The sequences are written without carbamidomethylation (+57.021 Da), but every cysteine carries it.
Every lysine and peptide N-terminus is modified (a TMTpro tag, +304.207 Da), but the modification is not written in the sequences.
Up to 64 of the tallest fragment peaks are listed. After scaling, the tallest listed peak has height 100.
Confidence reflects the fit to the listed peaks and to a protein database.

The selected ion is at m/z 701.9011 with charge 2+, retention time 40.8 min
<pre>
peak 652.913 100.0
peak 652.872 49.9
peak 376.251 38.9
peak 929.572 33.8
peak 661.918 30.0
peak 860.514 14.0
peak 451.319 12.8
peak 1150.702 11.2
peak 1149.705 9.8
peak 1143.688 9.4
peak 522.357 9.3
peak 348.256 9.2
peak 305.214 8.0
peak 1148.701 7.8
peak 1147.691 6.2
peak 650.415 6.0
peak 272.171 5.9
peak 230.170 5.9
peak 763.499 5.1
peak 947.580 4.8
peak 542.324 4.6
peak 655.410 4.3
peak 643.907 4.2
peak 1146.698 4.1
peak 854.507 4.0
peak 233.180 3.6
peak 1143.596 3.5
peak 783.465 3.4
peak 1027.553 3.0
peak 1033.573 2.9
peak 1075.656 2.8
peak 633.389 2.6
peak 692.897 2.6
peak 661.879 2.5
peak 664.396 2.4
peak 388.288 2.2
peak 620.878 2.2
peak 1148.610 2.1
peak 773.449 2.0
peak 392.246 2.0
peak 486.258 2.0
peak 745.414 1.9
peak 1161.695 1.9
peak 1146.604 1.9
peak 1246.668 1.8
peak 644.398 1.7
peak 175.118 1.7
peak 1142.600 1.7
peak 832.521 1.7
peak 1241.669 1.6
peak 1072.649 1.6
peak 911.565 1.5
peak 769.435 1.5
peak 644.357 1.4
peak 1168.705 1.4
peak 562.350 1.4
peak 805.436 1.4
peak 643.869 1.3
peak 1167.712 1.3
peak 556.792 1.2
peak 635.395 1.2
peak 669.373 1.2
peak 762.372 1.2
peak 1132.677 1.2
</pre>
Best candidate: APS(ph)IQAK - 0.50; else APS(ph)LQAK - 0.50
Observed mass: 1401.788 Da
Matched peaks under the best match: {"305.214": "whole tag", "348.256": "a1", "376.251": "b1", "451.319": "y1", "522.357": "y2", "542.324": "b3-H3PO4", "633.389": "y3-NH3", "650.415": "y3", "652.913": "prec-H3PO4 2+", "655.410": "b4-H3PO4", "692.897": "prec-H2O 2+", "763.499": "y4", "783.465": "b5-H3PO4", "832.521": "y5-H3PO4", "854.507": "b6-H3PO4", "929.572": "y6-H3PO4", "1027.553": "y6"}

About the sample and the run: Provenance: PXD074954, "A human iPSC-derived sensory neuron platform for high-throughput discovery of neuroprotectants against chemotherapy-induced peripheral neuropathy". The sample is from Homo sapiens. Sample details: run type: fraction series; extract: Fe-NTA phosphopeptide enrichment; fraction: 24. Protein cleavage by trypsin. The mass spectrometer used was Orbitrap Ascend, with HCD as the fragmentation method.